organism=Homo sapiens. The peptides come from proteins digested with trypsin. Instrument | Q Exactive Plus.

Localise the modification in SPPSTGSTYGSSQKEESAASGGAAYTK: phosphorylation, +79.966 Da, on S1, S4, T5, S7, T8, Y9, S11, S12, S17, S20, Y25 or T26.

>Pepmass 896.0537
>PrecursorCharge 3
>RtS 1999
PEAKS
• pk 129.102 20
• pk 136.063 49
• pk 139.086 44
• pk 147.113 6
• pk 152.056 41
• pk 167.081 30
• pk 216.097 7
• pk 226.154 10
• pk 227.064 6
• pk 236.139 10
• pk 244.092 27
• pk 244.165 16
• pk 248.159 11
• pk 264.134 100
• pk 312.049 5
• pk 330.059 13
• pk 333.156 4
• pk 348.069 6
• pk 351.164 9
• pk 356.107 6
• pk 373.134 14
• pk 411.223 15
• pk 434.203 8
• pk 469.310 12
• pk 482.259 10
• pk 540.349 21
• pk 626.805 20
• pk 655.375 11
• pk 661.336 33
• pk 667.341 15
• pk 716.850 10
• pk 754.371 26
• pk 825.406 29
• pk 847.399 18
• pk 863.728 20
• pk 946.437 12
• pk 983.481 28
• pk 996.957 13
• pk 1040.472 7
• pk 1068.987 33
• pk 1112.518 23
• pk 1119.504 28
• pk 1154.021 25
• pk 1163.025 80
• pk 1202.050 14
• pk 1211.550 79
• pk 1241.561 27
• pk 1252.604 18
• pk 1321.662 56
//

Ion evidence (y24^2+ at 1163.025 and y25^2+ at 1211.550) fits S1, not S4. S1 fits y23^2+ at 1119.504, y24^2+ at 1163.025 and y25^2+ at 1211.550; the alternative, T5, fails to. Evidence: y22^2+ at 1068.987, y24^2+ at 1163.025 and y25^2+ at 1211.550. Fits S1. Does not fit S7. Answer: S1 (S[+79.9663]PPSTGSTYGSSQKEESAASGGAAYTK).

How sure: 98%
Explained peaks:
147.113 y1
248.159 y2
411.223 y3
482.259 y4
667.341 y7
754.371 y8
825.406 y9
983.481 y11
1112.518 y12
1241.561 y13
946.437 y19^2+
996.957 y20^2+
1040.472 y21^2+
1068.987 y22^2+
1119.504 y23^2+
1163.025 y24^2+
1211.550 y25^2+
129.102 y1-18
1154.021 y24-18^2+
167.081 b2-98
264.134 b3-98
351.164 b4-98
216.097 internal-SQ